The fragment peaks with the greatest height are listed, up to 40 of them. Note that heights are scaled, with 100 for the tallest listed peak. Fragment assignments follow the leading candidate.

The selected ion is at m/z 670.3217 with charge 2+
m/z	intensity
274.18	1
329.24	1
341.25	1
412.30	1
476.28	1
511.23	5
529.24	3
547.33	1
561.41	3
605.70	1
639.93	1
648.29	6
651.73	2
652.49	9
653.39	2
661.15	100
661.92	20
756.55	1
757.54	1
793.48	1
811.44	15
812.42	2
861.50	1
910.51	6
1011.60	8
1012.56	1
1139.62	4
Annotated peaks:
476.28	y4
547.33	y5
648.29	y6
811.44	y7
910.51	y8
1011.60	y9
1139.62	y11
561.41	y11-H2O++
511.23	b6-H2O
661.15	precursor-H2O++
812.42	y7 isotope
1012.56	y9 isotope
Likeliest peptide: AEGATVYTAEEAK - very high, 99%
PTMs: none; Chemical formula: C57H90N14O23; Calculated mass: 1338.6303 Da; Matched intensity: 76%; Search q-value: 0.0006; Measured neutral mass: 1338.629 Da

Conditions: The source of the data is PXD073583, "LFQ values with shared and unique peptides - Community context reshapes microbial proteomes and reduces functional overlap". Conditions of this sample: medium: YCFA medium. The protein sample was treated with trypsin for digestion. Fragmented using CID. Fragment masses are of low resolution, good to about 0.5 m/z.